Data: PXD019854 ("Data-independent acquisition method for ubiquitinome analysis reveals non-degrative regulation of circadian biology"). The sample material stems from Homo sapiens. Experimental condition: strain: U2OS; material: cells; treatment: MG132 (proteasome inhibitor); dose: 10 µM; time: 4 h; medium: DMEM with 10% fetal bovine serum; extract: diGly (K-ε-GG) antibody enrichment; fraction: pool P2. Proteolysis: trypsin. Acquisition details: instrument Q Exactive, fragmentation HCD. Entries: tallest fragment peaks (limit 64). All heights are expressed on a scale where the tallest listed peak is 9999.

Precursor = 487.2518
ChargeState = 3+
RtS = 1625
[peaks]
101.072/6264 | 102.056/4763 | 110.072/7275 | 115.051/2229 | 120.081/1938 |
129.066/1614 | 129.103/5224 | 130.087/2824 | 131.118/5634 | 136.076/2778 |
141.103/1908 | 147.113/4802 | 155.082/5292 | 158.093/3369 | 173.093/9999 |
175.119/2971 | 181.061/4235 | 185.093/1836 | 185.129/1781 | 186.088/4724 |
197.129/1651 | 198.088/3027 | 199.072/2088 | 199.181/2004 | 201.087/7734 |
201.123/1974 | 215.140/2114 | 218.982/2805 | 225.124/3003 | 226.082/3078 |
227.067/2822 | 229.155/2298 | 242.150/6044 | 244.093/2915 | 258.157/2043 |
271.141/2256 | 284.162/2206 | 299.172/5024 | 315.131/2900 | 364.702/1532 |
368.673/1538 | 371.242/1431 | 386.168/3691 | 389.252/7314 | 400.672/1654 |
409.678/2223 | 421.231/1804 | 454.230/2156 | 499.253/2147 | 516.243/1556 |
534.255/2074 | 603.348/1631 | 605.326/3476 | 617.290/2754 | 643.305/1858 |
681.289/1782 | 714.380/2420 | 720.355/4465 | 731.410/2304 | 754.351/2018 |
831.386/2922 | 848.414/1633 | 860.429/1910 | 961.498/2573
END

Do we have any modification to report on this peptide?
Yes, report a diglycine remnant of ubiquitin on K11.

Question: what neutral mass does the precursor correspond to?
1458.734 Da, where the mass equals 3 times (m/z − 1.00728).

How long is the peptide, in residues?
Peptide length = 12 residues.

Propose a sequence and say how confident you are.
  AENALLQDSEK[+114.0429]K 0.99

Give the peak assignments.
y1 at 147.113, y2 at 389.252, y4 at 605.326, y5 at 720.355, y6 at 848.414, y7 at 961.498, b2 at 201.087, b3 at 315.131, b4 at 386.168, b5 at 499.253, y1-18 at 129.103, y1-17 at 130.087, y2-18 at 371.242, y6-17 at 831.386, a2 at 173.093, int. NAL at 299.172, imm. Q at 101.072, imm. E at 102.056

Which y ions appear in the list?
y1, y2, y4, y5, y6 and y7.